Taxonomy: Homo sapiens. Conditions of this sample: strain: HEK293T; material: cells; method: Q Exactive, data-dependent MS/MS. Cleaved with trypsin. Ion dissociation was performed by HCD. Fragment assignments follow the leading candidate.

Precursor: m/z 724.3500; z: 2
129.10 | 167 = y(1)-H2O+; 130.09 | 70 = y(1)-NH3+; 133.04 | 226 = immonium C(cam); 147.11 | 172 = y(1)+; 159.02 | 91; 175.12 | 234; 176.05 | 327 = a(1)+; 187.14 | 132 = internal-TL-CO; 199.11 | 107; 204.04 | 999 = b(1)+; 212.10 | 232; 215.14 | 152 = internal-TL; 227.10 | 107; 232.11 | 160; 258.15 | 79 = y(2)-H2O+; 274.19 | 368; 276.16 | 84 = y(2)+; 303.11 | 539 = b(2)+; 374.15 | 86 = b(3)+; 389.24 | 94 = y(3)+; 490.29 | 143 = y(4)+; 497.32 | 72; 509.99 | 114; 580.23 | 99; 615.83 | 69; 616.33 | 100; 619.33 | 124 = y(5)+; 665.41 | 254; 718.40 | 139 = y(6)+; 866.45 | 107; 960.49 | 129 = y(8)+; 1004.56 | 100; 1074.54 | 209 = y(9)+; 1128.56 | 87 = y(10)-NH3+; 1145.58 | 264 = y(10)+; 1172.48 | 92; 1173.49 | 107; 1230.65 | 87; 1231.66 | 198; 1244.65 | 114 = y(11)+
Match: [+43.0058]-C[+57.0215]VANNQVETLEK
Estimated confidence: high
Alternatives: none close
Modifications: carbamylation on the N-terminus and carbamidomethylation on C1; Formula: C58H98N18O23S; Monoisotopic mass: 1446.6773 Da; From protein: Leucine-rich PPR motif-containing protein, mitochondrial (LRPPRC, P42704); Stretches of unproven order: N5-Q6